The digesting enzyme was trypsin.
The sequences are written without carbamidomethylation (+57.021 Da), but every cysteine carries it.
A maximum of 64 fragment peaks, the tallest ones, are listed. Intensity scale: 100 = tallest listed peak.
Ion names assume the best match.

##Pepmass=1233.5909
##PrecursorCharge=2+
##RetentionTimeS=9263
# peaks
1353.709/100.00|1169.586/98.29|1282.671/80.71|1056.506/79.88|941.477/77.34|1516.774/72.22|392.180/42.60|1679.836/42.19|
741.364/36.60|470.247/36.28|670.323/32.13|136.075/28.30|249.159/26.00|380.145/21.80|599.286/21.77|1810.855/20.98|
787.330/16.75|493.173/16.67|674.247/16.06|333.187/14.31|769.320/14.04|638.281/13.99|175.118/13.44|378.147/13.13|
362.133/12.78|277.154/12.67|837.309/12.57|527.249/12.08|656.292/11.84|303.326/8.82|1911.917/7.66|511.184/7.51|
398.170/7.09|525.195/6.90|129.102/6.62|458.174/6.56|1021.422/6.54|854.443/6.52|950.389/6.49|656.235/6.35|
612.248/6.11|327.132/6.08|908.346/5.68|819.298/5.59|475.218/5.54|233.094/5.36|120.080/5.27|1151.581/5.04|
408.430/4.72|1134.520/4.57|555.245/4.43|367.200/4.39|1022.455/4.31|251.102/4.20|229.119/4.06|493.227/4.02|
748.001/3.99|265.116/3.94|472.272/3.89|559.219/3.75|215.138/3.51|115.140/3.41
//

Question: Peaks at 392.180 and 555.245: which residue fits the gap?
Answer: With a residue mass of 163.063, tyrosine (Y) matches the gap of 163.065.

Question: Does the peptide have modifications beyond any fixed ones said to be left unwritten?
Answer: Nope.

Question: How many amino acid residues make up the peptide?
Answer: Residue count: 21.

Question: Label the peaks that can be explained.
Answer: 175.12 (y1 +R), 333.19 (y3 +SA), 470.25 (y4 +H), 599.29 (y5 +E), 670.32 (y6 +A), 741.36 (y7 +A), 854.44 (y8 +L), 941.48 (y9 +S), 1056.51 (y10 +D), 1169.59 (y11 +L), 1282.67 (y12 +L), 1353.71 (y13 +A), 1516.77 (y14 +Y), 1679.84 (y15 +Y), 1810.86 (y16 +M), 1911.92 (y17 +T), 277.15 (b2 +YI), 392.18 (b3 +D), 555.25 (b4 +Y), 656.29 (b5 +T), 787.33 (b6 +M), 950.39 (b7 +Y), 1151.58 (y11-H2O), 638.28 (b5-H2O), 769.32 (b6-H2O), 249.16 (a2), 527.25 (a4), 229.12 (internal ID), 233.09 (internal TM), 265.12 (internal YT), 327.13 (internal YY), 362.13 (internal DYT-H2O), 380.15 (internal DYT), 398.17 (internal YYA), 458.17 (internal MYY), 493.23 (internal IDYT), 511.18 (internal DYTM), 559.22 (internal YTMY), 136.08 (Imm-Y)

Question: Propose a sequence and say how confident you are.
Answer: YIDYTMYYALLDSLAAEHSAR
Assignment confidence: 99%

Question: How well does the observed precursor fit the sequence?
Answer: Using the theoretical m/z of 1233.5859, one obtains an error of +4.0 ppm.